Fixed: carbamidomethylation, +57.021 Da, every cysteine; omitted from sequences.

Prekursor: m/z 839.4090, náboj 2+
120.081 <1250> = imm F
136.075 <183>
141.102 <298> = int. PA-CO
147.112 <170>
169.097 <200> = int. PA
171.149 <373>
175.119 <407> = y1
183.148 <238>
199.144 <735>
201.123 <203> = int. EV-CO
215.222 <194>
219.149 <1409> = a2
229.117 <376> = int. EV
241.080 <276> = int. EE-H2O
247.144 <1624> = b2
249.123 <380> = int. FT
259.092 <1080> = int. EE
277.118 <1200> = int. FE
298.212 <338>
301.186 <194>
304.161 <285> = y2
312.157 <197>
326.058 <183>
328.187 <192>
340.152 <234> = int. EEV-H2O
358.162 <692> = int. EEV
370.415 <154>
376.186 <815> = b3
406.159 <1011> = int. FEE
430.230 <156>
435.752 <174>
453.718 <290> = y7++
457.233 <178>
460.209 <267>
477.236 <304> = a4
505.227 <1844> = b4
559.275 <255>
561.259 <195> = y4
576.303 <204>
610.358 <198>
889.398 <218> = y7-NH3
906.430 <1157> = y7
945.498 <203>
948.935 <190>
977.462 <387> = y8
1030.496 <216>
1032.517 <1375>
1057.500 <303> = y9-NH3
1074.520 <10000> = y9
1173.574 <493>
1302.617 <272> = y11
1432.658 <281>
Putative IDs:
* VFEEVPAPFTQEER | near certain, 99%
Chemical formula: C76H112N18O25; Precursor mass error: -0.7 ppm; Intensity explained: 78%; Protein: MGS-like domain-containing protein (ASPBRDRAFT_44222, A0A1L9UI06); Position in protein: 514-527; Protein's organism: Aspergillus brasiliensis; Observed mass: 1676.803 Da

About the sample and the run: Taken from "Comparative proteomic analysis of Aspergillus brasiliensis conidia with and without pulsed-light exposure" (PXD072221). The sample material stems from Aspergillus brasiliensis CBS 101740. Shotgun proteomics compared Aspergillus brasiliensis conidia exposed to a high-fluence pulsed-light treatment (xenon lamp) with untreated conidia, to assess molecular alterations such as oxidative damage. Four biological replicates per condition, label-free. Sample conditions: strain: CBS 101740; material: conidia; treatment: pulsed light; dose: 1.24 J/cm2. Proteolytic enzyme: trypsin. Instrument | Q Exactive HF.